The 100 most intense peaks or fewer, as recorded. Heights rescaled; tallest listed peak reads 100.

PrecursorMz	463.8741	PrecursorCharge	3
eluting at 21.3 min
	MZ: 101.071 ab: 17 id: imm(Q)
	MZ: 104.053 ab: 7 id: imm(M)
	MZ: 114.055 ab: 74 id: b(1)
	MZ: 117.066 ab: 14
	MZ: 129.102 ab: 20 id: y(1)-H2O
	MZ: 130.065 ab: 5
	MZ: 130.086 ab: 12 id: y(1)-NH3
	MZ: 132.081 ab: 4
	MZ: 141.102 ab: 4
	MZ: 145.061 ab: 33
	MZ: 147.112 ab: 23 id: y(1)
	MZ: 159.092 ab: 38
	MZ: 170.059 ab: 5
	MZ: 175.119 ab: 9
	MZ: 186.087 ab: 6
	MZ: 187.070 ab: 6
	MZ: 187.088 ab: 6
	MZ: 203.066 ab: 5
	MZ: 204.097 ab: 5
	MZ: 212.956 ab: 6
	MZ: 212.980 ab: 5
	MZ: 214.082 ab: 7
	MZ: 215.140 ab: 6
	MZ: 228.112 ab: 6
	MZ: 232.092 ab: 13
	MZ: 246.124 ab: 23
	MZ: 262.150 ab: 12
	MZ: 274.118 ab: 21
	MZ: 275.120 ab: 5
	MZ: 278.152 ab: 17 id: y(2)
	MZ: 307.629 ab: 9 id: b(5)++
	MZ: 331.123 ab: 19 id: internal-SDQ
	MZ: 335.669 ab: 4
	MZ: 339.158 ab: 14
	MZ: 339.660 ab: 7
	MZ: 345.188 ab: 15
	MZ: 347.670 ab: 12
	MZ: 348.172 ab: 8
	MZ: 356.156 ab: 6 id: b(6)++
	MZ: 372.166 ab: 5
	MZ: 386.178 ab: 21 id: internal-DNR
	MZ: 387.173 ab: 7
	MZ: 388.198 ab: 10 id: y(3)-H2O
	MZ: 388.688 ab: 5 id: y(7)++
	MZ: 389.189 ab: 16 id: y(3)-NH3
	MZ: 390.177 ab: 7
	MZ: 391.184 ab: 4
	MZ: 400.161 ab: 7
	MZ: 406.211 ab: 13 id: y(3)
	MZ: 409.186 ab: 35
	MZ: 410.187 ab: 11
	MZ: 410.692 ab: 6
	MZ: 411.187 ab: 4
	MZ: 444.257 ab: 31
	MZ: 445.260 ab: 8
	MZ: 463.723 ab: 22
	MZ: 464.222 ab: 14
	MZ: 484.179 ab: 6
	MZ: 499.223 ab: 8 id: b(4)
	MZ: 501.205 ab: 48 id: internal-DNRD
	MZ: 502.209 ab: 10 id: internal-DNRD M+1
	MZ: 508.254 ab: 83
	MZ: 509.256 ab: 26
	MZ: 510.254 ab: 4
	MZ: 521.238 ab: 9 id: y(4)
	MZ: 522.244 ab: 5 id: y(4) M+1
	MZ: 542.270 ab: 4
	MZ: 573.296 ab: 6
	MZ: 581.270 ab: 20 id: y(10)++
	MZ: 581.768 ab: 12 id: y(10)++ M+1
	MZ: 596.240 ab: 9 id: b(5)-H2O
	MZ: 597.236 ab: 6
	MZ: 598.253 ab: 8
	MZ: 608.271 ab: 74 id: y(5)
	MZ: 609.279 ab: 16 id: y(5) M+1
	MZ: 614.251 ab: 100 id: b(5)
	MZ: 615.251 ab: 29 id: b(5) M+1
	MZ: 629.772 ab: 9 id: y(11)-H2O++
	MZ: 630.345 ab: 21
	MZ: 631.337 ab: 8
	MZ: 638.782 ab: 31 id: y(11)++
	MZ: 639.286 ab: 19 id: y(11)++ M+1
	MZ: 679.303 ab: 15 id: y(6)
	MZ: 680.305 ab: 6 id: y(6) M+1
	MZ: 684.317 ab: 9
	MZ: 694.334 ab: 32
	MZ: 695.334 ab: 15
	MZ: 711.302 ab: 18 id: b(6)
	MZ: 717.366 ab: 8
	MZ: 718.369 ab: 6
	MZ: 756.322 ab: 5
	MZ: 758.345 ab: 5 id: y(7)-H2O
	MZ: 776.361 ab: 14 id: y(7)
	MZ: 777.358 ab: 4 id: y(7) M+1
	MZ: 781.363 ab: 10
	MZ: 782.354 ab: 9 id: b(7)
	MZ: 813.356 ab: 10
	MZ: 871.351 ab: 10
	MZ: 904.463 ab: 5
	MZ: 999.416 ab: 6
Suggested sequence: [Acetyl]-ADNRDPASDQMK - 0.99
Mods: acetylation on the N-terminus; Monoisotopic mass: 1388.5990 Da; Precursor mass error: +1.0 ppm; Matched intensity: 49%; Cleavages seen: 10 of 11; Source protein: Catalase (CAT, P00432); Taxon: Bos taurus; Precursor neutral mass: 1388.600 Da; Stretches of unproven order: N3-R4
Likely also present: SGSWVM[Oxidation]SR (2+), giving b(2) = 145.061, y(1) = 175.119, b(3) = 232.092, y(2) = 262.150, y(3) = 409.186, y(4) = 508.254, y(5) = 694.334, y(6) = 781.363

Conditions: Sample: Bos taurus. Sample conditions: strain: German Holstein; material: kidney cortex and medulla; medium: total mixed ration, 15% crude protein. The protease used was trypsin. What were the spectra measured on? Q Exactive HF.